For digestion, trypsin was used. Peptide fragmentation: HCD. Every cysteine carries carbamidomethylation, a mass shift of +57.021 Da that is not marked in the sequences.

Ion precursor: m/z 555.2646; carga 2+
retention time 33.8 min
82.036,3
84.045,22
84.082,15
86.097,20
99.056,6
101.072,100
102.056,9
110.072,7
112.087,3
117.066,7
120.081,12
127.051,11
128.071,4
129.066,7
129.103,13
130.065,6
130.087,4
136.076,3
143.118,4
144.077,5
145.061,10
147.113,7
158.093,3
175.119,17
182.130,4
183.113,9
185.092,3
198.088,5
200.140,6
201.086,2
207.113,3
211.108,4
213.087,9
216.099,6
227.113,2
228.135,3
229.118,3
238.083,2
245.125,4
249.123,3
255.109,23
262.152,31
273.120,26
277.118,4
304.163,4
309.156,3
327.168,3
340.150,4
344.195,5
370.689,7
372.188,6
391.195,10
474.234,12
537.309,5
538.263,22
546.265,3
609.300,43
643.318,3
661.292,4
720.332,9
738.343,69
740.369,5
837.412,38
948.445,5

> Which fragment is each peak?
y1+ +R 175.119
y2+ +S 262.152
y3+ +E 391.195
y4+ +F 538.263
y5+ +A 609.300
y6+ +E 738.343
y7+ +V 837.412
b2+ +GS 145.061
b3+ +Q 273.120
b4+ +V 372.188
y1-NH3+ 158.093
y6-H2O+ 720.332
y8-NH3+ 948.445
y8-H2O++ 474.234
b2-H2O+ 127.051
b3-H2O+ 255.109
a2+ 117.066
a3+ 245.125
a4+ 344.195
p-H2O++ 546.265
internal SQ-H2O 198.088
internal QV-CO 200.140
internal EA 201.086
internal VE-H2O 211.108
internal SQ 216.099
internal QV 228.135
internal VE 229.118
internal FE-CO 249.123
internal FE 277.118
imm. E-H2O 84.045
imm. Q 101.072
imm. E 102.056
imm. R-NH3 112.087
imm. F 120.081

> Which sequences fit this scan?
GSQVEAFESR - confident, 99%

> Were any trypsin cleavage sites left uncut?
No site was missed.

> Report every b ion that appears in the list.
b2, b3 and b4.

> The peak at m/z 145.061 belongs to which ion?
That peak, m/z 145.061, is b2+: the first 2 residues (GS), charge 1+.